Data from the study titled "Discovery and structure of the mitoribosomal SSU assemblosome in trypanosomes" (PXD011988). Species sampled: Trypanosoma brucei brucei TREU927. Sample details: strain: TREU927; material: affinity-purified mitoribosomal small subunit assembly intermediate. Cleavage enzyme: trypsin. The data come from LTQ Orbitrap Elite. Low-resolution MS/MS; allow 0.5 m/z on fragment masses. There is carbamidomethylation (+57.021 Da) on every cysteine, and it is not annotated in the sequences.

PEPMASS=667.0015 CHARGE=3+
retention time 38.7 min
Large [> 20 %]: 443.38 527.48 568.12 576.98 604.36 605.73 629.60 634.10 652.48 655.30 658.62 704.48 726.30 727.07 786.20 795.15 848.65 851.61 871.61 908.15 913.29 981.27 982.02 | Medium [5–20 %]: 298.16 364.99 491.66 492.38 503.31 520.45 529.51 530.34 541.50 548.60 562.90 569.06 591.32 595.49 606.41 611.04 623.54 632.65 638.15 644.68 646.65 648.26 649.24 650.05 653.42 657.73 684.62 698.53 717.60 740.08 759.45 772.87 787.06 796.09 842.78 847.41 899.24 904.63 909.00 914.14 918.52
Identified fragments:
503.31,y4+
604.36,y5+
847.41,y7+
918.52,y8+
726.30,y13++
795.15,y14++
851.61,y15++
908.15,y16++
605.73,y16+++
629.60,y17+++
298.16,b3+
443.38,b8++
541.50,b10++
576.98,b11++
634.10,b12++
848.65,b16++
913.29,b17++
530.34,b5-H2O+ or y14+++
Putative IDs:
1. LALLHGLEPVANETAQER and a calcium ion in place of two protons (+37.947 Da), position not fixed by the fragments (good, 90%)
Organism: Trypanosoma brucei